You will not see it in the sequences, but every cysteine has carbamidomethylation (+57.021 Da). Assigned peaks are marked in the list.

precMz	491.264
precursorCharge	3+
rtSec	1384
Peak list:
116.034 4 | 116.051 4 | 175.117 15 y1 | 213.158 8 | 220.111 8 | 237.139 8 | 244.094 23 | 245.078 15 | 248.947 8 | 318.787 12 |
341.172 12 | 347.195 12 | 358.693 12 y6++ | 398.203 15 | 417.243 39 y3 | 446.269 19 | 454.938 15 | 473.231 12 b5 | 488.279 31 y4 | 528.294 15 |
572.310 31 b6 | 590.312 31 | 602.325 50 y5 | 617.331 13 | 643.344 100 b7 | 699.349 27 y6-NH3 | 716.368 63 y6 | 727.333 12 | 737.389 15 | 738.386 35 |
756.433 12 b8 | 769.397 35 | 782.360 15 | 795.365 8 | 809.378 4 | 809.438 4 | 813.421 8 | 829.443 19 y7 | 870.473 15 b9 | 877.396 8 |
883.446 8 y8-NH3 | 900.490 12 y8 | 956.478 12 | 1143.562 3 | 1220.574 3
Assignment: GKGETVAINNALER
Chance of being right: 0.99
Competing matches: none close
Modifications: none
Molecular formula: C61H106N20O22
Monoisotopic mass: 1470.7791 Da
Intensity explained: 54%
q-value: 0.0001
Precursor neutral mass: 1470.770 Da
Order not shown by the fragments: G1-T5, L12-E13

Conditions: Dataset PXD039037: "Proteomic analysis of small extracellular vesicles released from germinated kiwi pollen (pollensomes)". The sample material stems from Actinidia chinensis. Recorded for this sample: material: extracellular vesicles from pollen; treatment: germinated pollen; medium: germination medium (10% sucrose, boric acid, calcium nitrate). Proteins were proteolysed with trypsin. Source instrument: TripleTOF 6600.